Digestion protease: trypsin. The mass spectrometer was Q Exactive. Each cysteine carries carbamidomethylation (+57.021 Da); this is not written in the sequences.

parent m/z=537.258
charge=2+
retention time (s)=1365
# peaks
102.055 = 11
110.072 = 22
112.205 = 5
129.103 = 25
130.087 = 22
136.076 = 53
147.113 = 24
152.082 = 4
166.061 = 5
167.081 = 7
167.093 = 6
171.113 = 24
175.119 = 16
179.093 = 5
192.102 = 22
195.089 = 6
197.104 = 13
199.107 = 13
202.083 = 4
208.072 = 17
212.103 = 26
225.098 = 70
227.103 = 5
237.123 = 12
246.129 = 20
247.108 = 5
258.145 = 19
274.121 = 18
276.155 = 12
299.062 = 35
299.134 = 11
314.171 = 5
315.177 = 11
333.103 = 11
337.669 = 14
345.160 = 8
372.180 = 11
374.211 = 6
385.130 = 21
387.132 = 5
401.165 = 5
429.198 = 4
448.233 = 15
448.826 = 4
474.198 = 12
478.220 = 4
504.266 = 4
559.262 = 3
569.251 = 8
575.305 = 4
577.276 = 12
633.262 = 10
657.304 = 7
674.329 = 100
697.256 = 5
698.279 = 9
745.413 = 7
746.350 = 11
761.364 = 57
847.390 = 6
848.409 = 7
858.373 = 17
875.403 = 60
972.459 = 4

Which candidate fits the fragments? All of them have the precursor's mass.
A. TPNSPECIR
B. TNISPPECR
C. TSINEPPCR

Final answer: A, TPNSPECIR. b and y ions matched in the spectrum: 9 for A, 2 for B and 2 for C.

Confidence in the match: firm, 99%
Peak labels:
175.119,y1
448.233,y3
577.276,y4
674.329,y5
337.669,y5 2+
761.364,y6
875.403,y7
972.459,y8
199.107,b2
559.262,y4-H2O
657.304,y5-NH3
372.180,y6-H2O 2+
858.373,y7-NH3
429.198,y7-H2O 2+
478.220,y8-NH3 2+
171.113,a2
299.134,int(PNS)
387.132,int(PEC)
102.055,E immonium